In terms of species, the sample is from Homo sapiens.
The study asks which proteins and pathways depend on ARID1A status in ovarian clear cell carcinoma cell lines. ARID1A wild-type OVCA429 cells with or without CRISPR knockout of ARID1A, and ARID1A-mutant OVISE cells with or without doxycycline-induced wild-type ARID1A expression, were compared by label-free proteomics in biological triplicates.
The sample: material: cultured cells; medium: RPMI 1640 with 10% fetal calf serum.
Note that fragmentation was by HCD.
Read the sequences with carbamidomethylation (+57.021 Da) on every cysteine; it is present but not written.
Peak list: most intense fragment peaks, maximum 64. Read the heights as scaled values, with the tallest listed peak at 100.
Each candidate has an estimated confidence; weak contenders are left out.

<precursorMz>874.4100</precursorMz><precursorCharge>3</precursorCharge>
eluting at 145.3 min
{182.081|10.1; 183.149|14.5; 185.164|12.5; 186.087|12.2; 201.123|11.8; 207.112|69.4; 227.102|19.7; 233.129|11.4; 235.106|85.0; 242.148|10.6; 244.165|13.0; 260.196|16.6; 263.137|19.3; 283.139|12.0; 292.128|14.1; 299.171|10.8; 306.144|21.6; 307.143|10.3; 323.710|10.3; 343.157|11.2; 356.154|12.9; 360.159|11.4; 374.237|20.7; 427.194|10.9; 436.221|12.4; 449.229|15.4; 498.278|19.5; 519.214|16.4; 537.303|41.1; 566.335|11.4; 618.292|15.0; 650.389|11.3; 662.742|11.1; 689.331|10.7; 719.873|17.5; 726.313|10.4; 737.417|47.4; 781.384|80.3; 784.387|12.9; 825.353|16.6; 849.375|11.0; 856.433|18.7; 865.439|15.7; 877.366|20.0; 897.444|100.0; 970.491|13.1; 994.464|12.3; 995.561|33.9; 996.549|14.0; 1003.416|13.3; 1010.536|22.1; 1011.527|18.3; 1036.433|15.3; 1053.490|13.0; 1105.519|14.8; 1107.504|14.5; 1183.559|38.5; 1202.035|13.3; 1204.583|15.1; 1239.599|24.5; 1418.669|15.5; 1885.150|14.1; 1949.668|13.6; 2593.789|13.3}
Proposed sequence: AYAPSGNYVACGGLDNICSIYNLK selected as M+1
Probability: 85%
Could also be: anything else (15%)
PTMs: only the fixed ones; Observed mass: 2620.208 Da (M+1 peak); Order not fixed by the main ion series: A1-Y2, P4-A10, C11-L14, D15-N16, L23-K24
Identified fragments: 207.11 = a2 | 235.11 = b2 | 260.20 = y2 | 306.14 = b3 | 343.16 = int. LDN | 356.15 = int. PSGN | 374.24 = y3 | 449.23 = y7²⁺ | 519.21 = int. PSGNY | 537.30 = y4 | 650.39 = y5 | 737.42 = y6 | 897.44 = y7 | 994.46 = b10 | 1010.54 = y8 | 1239.60 = y10